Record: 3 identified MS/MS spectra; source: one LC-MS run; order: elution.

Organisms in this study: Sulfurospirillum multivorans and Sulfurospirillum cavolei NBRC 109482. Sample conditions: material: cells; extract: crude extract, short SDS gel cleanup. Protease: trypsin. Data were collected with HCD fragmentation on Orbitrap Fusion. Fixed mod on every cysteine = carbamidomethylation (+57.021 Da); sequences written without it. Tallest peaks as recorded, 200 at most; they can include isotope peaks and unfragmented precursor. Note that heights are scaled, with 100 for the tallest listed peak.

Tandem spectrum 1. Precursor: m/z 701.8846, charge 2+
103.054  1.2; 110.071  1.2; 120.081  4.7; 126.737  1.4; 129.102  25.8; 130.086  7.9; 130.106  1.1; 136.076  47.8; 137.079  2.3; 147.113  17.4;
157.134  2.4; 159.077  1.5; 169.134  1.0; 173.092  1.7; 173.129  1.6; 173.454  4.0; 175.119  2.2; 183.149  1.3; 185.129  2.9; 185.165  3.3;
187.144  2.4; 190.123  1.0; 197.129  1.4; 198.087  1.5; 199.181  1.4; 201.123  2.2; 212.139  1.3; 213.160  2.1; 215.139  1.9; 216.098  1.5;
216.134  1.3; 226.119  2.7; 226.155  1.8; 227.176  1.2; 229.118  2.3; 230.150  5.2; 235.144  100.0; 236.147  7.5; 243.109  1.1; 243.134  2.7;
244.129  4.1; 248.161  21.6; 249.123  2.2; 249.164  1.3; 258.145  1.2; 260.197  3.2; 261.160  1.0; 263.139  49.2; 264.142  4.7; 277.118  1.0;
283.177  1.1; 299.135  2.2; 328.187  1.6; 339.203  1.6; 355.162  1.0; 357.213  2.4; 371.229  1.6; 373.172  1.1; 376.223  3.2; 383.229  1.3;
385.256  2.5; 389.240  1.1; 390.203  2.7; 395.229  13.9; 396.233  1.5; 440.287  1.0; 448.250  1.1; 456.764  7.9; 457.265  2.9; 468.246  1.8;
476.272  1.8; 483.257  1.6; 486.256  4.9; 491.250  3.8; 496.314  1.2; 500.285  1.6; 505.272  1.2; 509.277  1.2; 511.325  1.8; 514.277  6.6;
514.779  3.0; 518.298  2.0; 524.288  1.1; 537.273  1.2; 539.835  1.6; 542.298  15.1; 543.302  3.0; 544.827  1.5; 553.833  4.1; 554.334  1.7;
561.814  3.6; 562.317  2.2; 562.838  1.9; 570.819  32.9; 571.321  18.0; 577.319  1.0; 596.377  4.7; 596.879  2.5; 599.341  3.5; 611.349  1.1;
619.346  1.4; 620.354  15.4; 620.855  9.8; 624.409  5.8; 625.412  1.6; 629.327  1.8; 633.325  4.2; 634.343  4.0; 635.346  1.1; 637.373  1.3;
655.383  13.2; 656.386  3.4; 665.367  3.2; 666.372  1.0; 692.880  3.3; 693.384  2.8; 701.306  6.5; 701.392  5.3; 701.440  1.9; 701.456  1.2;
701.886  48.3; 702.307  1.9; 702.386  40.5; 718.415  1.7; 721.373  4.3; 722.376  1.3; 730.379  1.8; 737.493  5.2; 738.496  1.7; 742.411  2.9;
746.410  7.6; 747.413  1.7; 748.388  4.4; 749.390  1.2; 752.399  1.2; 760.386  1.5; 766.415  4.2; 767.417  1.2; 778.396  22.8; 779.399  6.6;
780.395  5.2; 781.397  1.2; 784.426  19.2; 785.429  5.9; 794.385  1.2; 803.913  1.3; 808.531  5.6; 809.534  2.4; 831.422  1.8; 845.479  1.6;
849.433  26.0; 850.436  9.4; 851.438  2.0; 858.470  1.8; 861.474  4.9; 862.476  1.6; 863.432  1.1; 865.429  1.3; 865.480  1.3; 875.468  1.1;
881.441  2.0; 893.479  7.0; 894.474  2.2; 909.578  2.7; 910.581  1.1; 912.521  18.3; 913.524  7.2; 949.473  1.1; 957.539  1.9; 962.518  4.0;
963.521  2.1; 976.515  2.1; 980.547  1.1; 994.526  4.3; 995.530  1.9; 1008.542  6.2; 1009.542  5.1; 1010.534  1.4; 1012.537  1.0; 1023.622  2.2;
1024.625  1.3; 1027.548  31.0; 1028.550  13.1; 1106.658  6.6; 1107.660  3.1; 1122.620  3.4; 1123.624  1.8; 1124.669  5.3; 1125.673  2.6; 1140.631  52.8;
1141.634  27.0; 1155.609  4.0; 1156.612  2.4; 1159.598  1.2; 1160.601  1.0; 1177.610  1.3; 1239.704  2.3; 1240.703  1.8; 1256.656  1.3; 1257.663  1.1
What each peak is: 147.113 = y(1) | 248.161 = y(2) | 395.229 = y(3) | 542.298 = y(4) | 655.383 = y(5) | 784.426 = y(6) | 912.521 = y(7) | 456.764 = y(7)++ | 1027.548 = y(8) | 514.277 = y(8)++ | 1140.631 = y(9) | 570.819 = y(9)++ | 1239.704 = y(10) | 620.354 = y(10)++ | 263.139 = b(2) | 376.223 = b(3) | 491.250 = b(4) | 619.346 = b(5) | 748.388 = b(6) | 861.474 = b(7) | 1008.542 = b(8) | 1155.609 = b(9) | 1256.656 = b(10) | 129.102 = y(1)-H2O | 130.086 = y(1)-NH3 | 230.150 = y(2)-H2O | 524.288 = y(4)-H2O | 637.373 = y(5)-H2O | 766.415 = y(6)-H2O | 448.250 = y(7)-NH3++ | 505.272 = y(8)-H2O++ | 1122.620 = y(9)-H2O | 561.814 = y(9)-H2O++ | 611.349 = y(10)-H2O++ | 730.379 = b(6)-H2O | 235.144 = a(2) | 980.547 = a(8) | 692.880 = prec-H2O++ | 701.886 = prec++ | 185.165 = internal VL-CO | 201.123 = internal LD-CO | 213.160 = internal VL | 215.139 = internal EL-CO | 216.134 = internal DK-CO | 229.118 = internal LD | 243.134 = internal EL | 244.129 = internal DK | 249.123 = internal FT | 258.145 = internal KE | 261.160 = internal LF | 328.187 = internal VLD | 355.162 = internal DKE-H2O | 357.213 = internal LDK | 371.229 = internal KEL | 373.172 = internal DKE | 390.203 = internal ELF | 486.256 = internal LDKE | 509.277 = internal LFFT | 518.298 = internal KELF | 537.273 = internal ELFF | 120.081 = Imm-F | 136.076 = Imm-Y | 130.106 = y(1)-H2O isotope | 137.079 = Imm-Y isotope | 236.147 = a(2) isotope | 249.164 = y(2) isotope | 264.142 = b(2) isotope | 396.233 = y(3) isotope | 457.265 = y(7)++ isotope | 514.779 = y(8)++ isotope | 543.302 = y(4) isotope | 562.317 = y(9)-H2O++ isotope | 571.321 = y(9)++ isotope | 620.855 = y(10)++ isotope | 656.386 = y(5) isotope | 693.384 = prec-H2O++ isotope | 702.386 = prec++ isotope | 749.390 = b(6) isotope | 767.417 = y(6)-H2O isotope | 785.429 = y(6) isotope | 862.476 = b(7) isotope | 913.524 = y(7) isotope | 1009.542 = b(8) isotope | 1028.550 = y(8) isotope | 1123.624 = y(9)-H2O isotope | 1141.634 = y(9) isotope | 1156.612 = b(9) isotope | 1240.703 = y(10) isotope | 1257.663 = b(10) isotope
Top hit: YVLDKELFFTK
Match confidence: secure, 99%
Bond coverage: 10 of 10

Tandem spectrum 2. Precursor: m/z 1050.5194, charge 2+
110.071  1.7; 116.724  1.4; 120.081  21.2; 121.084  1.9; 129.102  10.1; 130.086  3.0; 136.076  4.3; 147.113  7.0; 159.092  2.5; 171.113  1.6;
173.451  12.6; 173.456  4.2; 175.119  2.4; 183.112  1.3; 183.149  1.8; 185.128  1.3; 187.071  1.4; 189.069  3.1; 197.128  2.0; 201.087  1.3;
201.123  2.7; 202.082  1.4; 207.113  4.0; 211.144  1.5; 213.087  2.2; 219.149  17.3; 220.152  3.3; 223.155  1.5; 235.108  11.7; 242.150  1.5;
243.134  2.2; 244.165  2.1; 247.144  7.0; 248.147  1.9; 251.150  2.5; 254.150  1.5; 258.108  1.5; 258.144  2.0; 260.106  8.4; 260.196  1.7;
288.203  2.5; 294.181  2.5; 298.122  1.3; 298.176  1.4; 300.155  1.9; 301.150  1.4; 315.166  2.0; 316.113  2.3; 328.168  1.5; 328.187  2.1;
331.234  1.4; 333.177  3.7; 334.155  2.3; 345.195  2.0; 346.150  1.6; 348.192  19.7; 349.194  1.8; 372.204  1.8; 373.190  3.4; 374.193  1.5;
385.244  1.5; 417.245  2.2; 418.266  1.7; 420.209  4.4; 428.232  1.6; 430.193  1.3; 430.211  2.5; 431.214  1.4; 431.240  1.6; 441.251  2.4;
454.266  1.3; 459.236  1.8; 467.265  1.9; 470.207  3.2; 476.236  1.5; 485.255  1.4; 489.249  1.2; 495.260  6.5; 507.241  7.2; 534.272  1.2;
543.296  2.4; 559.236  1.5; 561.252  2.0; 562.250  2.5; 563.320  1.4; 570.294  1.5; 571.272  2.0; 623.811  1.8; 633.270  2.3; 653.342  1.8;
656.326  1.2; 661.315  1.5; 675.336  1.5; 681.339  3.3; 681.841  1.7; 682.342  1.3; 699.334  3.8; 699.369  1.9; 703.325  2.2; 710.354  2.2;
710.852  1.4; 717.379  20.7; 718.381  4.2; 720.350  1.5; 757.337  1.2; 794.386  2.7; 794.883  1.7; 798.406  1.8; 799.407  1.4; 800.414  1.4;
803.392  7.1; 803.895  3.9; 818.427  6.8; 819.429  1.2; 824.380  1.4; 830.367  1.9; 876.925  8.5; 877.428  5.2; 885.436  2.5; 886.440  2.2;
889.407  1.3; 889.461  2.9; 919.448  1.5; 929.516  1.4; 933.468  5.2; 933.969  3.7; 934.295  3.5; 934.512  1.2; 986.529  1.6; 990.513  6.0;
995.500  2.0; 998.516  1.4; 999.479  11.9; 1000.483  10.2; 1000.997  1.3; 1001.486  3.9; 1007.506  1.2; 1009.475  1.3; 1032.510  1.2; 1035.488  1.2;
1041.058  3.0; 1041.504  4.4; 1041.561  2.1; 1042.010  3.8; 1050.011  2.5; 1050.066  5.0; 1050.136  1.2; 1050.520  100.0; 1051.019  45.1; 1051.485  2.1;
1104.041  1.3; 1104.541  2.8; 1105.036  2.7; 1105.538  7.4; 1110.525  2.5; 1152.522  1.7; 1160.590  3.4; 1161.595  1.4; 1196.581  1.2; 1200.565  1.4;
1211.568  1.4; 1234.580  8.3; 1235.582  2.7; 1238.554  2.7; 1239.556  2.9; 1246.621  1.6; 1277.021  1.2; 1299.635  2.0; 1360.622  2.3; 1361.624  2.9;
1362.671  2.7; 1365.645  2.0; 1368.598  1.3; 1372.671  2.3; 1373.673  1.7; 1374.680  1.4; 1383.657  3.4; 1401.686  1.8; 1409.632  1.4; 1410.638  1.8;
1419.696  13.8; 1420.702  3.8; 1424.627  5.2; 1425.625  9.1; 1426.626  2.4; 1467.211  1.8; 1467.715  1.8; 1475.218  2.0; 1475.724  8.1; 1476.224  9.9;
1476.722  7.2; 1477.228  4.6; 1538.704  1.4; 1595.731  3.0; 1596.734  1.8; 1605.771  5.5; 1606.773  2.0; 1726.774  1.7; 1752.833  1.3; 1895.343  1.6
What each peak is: 147.113 = y(1) | 333.177 = y(3) | 420.209 = y(4) | 507.241 = y(5) | 717.379 = y(7) | 818.427 = y(8) | 889.461 = y(9) | 990.513 = y(10) | 1105.538 = y(11) | 1234.580 = y(12) | 1362.671 = y(13) | 1419.696 = y(14) | 710.354 = y(14)++ | 1605.771 = y(15) | 803.392 = y(15)++ | 1752.833 = y(16) | 876.925 = y(16)++ | 933.468 = y(17)++ | 235.108 = b(2) | 348.192 = b(3) | 495.260 = b(4) | 681.339 = b(5) | 995.500 = b(8) | 1110.525 = b(9) | 1211.568 = b(10) | 1383.657 = b(12) | 129.102 = y(1)-H2O | 130.086 = y(1)-NH3 | 258.144 = y(2)-H2O | 315.166 = y(3)-H2O | 699.369 = y(7)-H2O | 800.414 = y(8)-H2O | 1401.686 = y(14)-H2O | 794.386 = y(15)-H2O++ | 720.350 = b(6)-H2O | 1365.645 = b(12)-H2O | 207.113 = a(2) | 467.265 = a(4) | 653.342 = a(5) | 1041.504 = prec-H2O++ | 1050.520 = prec++ | 183.112 = internal LS-H2O | 183.149 = internal PL-CO | 187.071 = internal GE | 201.123 = internal LS | 211.144 = internal PL | 298.176 = internal PLS | 334.155 = internal FW | 372.204 = internal WGK | 430.193 = internal GKED | 571.272 = internal PLSSGE | 120.081 = Imm-F | 159.092 = Imm-W | 121.084 = Imm-F isotope | 349.194 = b(3) isotope | 682.342 = b(5) isotope | 710.852 = y(14)++ isotope | 718.381 = y(7) isotope | 794.883 = y(15)-H2O++ isotope | 803.895 = y(15)++ isotope | 819.429 = y(8) isotope | 877.428 = y(16)++ isotope | 933.969 = y(17)++ isotope | 1042.010 = prec-H2O++ isotope | 1051.019 = prec++ isotope | 1235.582 = y(12) isotope | 1420.702 = y(14) isotope | 1606.773 = y(15) isotope
Top hit: SFLFWGKEDTATPLSSGEK
Match confidence: secure, 99%
Bond coverage: 15 of 18

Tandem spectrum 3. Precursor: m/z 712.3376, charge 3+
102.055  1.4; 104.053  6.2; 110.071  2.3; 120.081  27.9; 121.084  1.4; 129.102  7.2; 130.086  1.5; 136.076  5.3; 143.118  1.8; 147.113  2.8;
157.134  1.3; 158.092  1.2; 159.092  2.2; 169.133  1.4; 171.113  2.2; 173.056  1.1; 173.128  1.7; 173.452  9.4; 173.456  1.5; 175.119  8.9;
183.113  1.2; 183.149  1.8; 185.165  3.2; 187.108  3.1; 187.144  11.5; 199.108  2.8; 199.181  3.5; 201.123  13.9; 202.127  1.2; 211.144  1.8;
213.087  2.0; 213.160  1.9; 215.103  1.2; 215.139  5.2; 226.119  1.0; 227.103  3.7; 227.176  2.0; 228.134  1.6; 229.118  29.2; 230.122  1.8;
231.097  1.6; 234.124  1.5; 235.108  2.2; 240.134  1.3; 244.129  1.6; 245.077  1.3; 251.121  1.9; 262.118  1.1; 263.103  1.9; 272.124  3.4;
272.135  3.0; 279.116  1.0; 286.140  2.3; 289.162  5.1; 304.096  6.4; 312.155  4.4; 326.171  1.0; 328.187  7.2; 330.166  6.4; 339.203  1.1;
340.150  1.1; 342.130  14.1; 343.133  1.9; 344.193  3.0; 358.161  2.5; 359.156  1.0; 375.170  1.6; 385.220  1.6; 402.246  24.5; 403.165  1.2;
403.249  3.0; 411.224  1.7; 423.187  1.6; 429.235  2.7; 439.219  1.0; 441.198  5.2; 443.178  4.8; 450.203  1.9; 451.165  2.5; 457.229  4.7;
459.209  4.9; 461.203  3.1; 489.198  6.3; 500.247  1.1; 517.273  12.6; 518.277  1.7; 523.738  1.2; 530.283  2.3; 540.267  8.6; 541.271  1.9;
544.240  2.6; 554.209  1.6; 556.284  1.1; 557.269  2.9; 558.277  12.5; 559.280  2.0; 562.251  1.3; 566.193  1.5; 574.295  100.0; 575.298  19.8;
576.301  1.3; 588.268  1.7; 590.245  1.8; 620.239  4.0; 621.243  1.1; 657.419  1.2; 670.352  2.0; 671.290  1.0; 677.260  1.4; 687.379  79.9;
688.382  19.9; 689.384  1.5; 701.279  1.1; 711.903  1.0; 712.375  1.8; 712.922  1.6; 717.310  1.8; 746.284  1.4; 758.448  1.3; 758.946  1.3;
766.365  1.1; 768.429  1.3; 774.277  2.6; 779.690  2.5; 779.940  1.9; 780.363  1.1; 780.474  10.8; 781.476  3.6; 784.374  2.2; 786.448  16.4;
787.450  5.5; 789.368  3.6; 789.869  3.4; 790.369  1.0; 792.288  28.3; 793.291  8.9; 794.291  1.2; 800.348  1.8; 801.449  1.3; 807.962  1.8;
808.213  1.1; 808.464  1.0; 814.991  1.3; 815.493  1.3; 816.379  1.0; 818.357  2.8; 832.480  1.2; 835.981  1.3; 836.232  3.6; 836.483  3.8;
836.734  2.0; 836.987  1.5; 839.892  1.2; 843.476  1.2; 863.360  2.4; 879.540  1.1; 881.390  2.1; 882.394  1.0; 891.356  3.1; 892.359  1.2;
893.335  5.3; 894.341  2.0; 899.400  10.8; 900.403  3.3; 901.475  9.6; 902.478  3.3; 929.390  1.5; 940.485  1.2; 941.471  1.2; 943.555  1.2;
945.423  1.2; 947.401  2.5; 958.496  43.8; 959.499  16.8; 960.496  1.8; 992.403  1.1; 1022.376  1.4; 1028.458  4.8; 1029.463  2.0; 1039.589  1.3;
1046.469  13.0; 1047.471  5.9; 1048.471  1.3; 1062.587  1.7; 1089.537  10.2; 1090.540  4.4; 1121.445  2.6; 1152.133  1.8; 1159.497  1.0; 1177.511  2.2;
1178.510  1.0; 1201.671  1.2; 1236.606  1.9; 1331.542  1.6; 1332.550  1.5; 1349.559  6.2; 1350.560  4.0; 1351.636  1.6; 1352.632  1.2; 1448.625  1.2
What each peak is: 175.119 = y(1) | 289.162 = y(2) | 402.246 = y(3) | 517.273 = y(4) | 574.295 = y(5) | 687.379 = y(6) | 344.193 = y(6)++ | 786.448 = y(7) | 901.475 = y(8) | 958.496 = y(9) | 1089.537 = y(10) | 1236.606 = y(11) | 1351.636 = y(12) | 789.368 = y(14)++ | 839.892 = y(15)++ | 229.118 = b(2) | 328.187 = b(3) | 457.229 = b(4) | 558.277 = b(5) | 784.374 = b(7) | 899.400 = b(8) | 1046.469 = b(9) | 1177.511 = b(10) | 1349.559 = b(12) | 1448.625 = b(13) | 158.092 = y(1)-NH3 | 272.135 = y(2)-NH3 | 385.220 = y(3)-NH3 | 500.247 = y(4)-NH3 | 556.284 = y(5)-H2O | 557.269 = y(5)-NH3 | 670.352 = y(6)-NH3 | 940.485 = y(9)-H2O | 941.471 = y(9)-NH3 | 780.363 = y(14)-H2O++ | 439.219 = b(4)-H2O | 540.267 = b(5)-H2O | 766.365 = b(7)-H2O | 881.390 = b(8)-H2O | 1028.458 = b(9)-H2O | 1159.497 = b(10)-H2O | 1331.542 = b(12)-H2O | 201.123 = a(2) | 429.235 = a(4) | 530.283 = a(5) | 143.118 = internal IG-CO | 171.113 = internal IG | 173.056 = internal GD | 185.165 = internal VI-CO | 187.108 = internal DV-CO | 199.108 = internal TP | 213.087 = internal ET-H2O | 213.160 = internal VI | 215.103 = internal DV | 227.103 = internal PE | 228.134 = internal LN | 231.097 = internal ET | 235.108 = internal DF-CO | 245.077 = internal ED | 251.121 = internal FM-CO | 263.103 = internal DF | 272.124 = internal GDV | 279.116 = internal FM | 286.140 = internal IGD | 304.096 = internal MGD | 312.155 = internal VET-H2O | 330.166 = internal VET | 340.150 = internal EVE-H2O | 342.130 = internal PED | 358.161 = internal EVE | 403.165 = internal MGDV | 443.178 = internal TPED | 451.165 = internal DFMG | 459.209 = internal EVET | 489.198 = internal PEDF | 620.239 = internal PEDFM | 677.260 = internal PEDFMG | 102.055 = Imm-E | 104.053 = Imm-M | 120.081 = Imm-F | 121.084 = Imm-F isotope | 202.127 = a(2) isotope | 230.122 = b(2) isotope | 343.133 = internal PED isotope | 403.249 = y(3) isotope | 518.277 = y(4) isotope | 541.271 = b(5)-H2O isotope | 559.280 = b(5) isotope | 575.298 = y(5) isotope | 576.301 = y(5) 2nd isotope | 621.243 = internal PEDFM isotope | 688.382 = y(6) isotope | 689.384 = y(6) 2nd isotope | 787.450 = y(7) isotope | 789.869 = y(14)++ isotope | 790.369 = y(14)++ 2nd isotope | 882.394 = b(8)-H2O isotope | 900.403 = b(8) isotope | 902.478 = y(8) isotope | 959.499 = y(9) isotope | 960.496 = y(9) 2nd isotope | 1029.463 = b(9)-H2O isotope | 1047.471 = b(9) isotope | 1048.471 = b(9) 2nd isotope | 1090.540 = y(10) isotope | 1178.510 = b(10) isotope | 1332.550 = b(12)-H2O isotope | 1350.560 = b(12) isotope | 1352.632 = y(12) isotope
Top hit: VEVETPEDFMGDVIGDLNR
Match confidence: secure, 99%
Bond coverage: 16 of 18